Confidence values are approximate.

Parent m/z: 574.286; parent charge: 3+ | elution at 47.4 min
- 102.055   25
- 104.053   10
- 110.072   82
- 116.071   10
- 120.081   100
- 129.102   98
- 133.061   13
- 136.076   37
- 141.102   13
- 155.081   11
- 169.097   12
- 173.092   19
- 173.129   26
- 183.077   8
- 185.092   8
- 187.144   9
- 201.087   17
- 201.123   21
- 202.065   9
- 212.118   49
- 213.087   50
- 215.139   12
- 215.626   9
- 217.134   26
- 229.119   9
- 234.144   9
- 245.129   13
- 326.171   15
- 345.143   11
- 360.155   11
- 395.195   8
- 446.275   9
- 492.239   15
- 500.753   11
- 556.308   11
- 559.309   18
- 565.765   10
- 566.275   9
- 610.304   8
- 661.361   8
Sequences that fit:
1. EALTSLDGEFKGKYY (60%)
2. other (40%)
Observed mass: 1719.836 Da
Peak labels: y2 = 345.14 | y10(2+) = 610.30 | b2 = 201.09 | b2-18 = 183.08 | a1 = 102.06 | a2 = 173.09 | imm(F) = 120.08 | imm(Y) = 136.08

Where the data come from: Source organism: Siniperca chuatsi. The sample: material: fermented fish (Chouguiyu); treatment: spontaneous fermentation; time: 8 days fermentation; extract: peptide extract (0.01 M HCl, ethanol deproteinised). Note that the peptides were measured with no protease digestion. The peptide ions were fragmented by HCD; the mass spectrometer was Q Exactive HF.